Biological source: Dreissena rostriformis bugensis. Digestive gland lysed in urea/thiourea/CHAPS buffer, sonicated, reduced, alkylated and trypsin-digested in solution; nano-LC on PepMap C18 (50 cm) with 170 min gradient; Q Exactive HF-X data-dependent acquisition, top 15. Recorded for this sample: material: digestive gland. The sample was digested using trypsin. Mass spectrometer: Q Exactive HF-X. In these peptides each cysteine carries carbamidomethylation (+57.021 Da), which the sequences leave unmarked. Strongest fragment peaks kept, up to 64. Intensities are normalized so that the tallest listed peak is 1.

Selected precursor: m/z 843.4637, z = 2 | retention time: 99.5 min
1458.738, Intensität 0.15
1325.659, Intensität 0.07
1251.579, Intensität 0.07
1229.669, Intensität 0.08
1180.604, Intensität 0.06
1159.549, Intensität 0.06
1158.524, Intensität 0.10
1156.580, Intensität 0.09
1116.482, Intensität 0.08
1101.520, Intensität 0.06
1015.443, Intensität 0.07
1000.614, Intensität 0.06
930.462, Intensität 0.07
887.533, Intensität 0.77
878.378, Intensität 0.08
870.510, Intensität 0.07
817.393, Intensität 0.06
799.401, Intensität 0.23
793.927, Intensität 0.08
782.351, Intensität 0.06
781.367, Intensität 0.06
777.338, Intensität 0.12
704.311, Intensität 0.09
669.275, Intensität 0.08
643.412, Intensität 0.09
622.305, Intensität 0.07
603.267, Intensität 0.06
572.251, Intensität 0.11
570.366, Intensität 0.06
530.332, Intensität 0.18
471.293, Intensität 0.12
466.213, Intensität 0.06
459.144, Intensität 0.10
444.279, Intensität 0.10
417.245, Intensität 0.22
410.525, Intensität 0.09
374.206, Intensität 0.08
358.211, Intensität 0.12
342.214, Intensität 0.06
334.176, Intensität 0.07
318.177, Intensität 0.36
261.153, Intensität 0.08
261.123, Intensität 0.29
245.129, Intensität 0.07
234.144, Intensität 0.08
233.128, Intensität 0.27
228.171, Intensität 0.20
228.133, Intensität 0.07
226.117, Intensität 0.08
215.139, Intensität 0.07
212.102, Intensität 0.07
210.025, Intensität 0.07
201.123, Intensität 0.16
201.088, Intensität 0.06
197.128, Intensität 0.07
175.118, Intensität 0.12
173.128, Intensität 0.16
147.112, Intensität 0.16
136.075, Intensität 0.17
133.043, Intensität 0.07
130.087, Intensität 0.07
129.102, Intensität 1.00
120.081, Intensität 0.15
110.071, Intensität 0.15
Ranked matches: {"VKNDDNIPFLLVGNK": 0.99}
Modified residues: none; Molecular formula: C76H124N20O23; Calculated mass: 1684.9148 Da; From protein: small monomeric GTPase (DPMN_059928, A0A9D4C4B5); Location: 113-127; Neutral mass: 1684.913 Da; Order taken from the database: D5-N6, P8-F9
Assignments:
immonium F	120.081
y1-18	129.102
y1-17	130.087
y1	147.112
b2	228.171
y2	261.153
y3	318.177
b3	342.214
int(IPF)	358.211
y4	417.245
y8(2+)	444.279
int(NDDN)	459.144
int(IPFL)	471.293
y5	530.332
int(PFLLV)	570.366
y6	643.412
b6-17	669.275
y14(2+)	793.927
b7	799.401
y8-17	870.510
y8	887.533
y9	1000.614
b10	1156.580
y11	1229.669
y13	1458.738